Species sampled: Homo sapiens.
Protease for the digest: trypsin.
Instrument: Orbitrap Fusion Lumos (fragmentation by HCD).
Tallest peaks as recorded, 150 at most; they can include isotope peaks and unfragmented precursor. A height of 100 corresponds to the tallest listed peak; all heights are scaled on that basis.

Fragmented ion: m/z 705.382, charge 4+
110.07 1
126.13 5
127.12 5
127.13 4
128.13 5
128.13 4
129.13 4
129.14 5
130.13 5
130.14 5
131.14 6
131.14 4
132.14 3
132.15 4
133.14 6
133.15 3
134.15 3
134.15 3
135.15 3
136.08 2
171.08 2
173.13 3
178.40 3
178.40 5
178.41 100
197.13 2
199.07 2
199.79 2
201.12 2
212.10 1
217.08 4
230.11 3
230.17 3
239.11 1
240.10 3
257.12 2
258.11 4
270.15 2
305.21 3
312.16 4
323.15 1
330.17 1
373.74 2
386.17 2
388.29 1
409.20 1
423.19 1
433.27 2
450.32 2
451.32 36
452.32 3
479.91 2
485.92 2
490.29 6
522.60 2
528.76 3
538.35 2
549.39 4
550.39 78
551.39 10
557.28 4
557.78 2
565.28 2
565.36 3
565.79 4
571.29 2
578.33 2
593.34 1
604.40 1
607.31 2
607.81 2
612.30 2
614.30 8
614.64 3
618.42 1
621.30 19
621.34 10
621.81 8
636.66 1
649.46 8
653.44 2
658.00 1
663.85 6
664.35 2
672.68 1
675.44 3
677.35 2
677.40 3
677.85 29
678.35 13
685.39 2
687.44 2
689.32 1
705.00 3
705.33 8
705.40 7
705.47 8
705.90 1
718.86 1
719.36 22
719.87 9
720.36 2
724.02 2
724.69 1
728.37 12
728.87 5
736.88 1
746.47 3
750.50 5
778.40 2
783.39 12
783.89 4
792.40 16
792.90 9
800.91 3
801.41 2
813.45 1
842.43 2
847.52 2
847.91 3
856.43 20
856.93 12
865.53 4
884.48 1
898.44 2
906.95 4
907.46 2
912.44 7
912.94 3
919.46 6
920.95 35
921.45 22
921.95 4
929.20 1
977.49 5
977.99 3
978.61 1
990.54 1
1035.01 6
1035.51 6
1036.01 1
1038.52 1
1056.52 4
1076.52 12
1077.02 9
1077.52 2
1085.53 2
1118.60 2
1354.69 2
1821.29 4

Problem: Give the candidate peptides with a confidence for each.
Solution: [TMTpro]-GAGM[Oxidation]PGQHGQITQQELDTVVK[TMTpro]
Chance of being right: 90%
Alternatives: [TMTpro]-GAGMP[Oxidation]GQHGQITQQELDTVVK[TMTpro], 10%
Too few site-determining ions to place the modification firmly.

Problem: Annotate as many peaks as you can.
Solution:
ion	m/z
imm H	110.07
tag reporter	126.13
tag reporter	127.12
tag reporter	127.13
tag reporter	128.13
tag reporter	128.13
tag reporter	129.13
tag reporter	129.14
tag reporter	130.13
tag reporter	130.14
tag reporter	131.14
tag reporter	131.14
tag reporter	132.14
tag reporter	132.15
tag reporter	133.14
tag reporter	133.15
tag reporter	134.15
tag reporter	134.15
tag reporter	135.15
int(TV-CO)	173.13
int(DT-H2O)	199.07
int(TV)	201.12
int(TQ-H2O)	212.10
int(DT)	217.08
int(TQ)	230.11
int(QE-H2O)	240.10
int(QQ)	257.12
int(QE)	258.11
cleaved tag	305.21
int(LDT-H2O)	312.16
int(GQH)	323.15
int(LDT)	330.17
int(QQE)	386.17
b2	433.27
y1	451.32
y1+i	452.32
b3	490.29
b8^2	528.76
y2	550.39
y2+i	551.39
b9^2	557.28
b9^2+i	557.78
b10-H2O^2	612.30
b10^2	621.30
b10^2+i	621.81
y3	649.46
b11^2	677.85
b11^2+i	678.35
b12-H2O^2	719.36
b12-H2O^2+i	719.87
b12-H2O^2+2i	720.36
b12^2	728.37
b12^2+i	728.87
y4	750.50
b13-H2O^2	783.39
b13-H2O^2+i	783.89
b13^2	792.40
b13^2+i	792.90
y5-H2O	847.52
b14-NH3^2	847.91
b14^2	856.43
b14^2+i	856.93
y5	865.53
b15-NH3^2	912.44
b15-NH3^2+i	912.94
b7	919.46
b15^2	920.95
b15^2+i	921.45
b15^2+2i	921.95
b16^2	977.49
b16^2+i	977.99
y6	978.61
b17^2	1035.01
b17^2+i	1035.51
b17^2+2i	1036.01
b8-H2O	1038.52
b8	1056.52
b18-H2O^2	1076.52
b18-H2O^2+i	1077.02
b18-H2O^2+2i	1077.52
b18^2	1085.53
b11	1354.69
Probably mixed in: [TMTpro]-GTVLAEDQLAQM[Oxidation]SK[TMTpro], 3+, precursor 705.73. Ions: y2 538.35, b4 675.44, y3 685.39, b5 746.47, y4 813.45, y5 884.48, b7 990.54, b8 1118.60